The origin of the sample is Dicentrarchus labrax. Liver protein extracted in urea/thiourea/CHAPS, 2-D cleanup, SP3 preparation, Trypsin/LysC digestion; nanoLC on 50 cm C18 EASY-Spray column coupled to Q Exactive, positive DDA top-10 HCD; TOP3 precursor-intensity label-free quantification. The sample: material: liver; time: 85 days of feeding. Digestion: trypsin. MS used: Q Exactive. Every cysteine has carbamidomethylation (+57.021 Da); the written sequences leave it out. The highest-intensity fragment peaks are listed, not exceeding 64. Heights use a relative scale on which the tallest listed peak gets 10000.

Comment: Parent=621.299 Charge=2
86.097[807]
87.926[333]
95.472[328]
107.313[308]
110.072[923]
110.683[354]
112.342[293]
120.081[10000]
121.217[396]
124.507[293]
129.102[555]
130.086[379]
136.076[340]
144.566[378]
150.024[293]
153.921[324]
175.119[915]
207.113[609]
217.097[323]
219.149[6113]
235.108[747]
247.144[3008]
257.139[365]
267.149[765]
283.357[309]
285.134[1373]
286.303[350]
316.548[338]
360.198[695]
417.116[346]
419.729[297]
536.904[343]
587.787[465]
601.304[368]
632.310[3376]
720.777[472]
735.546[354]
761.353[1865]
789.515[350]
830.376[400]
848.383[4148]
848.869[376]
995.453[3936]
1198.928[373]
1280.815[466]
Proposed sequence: VFFSEGSQANR, probability 99%
Formula: C54H80N16O18
Bond coverage: 6 of 10
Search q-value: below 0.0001
From protein: Methylcrotonoyl-CoA carboxylase subunit alpha, mitochondrial (mccc1, A0A8C4HP82)
Organism: Dicentrarchus labrax
Measured neutral mass: 1240.583 Da
Fragment matches:
imm(F): 120.081
y1: 175.119
internal FS-CO: 207.113
internal FS-H2O: 217.097
a2: 219.149
internal FS: 235.108
b2: 247.144
y3: 360.198
y6: 632.310
y7: 761.353
y8-H2O: 830.376
y8: 848.383
y9: 995.453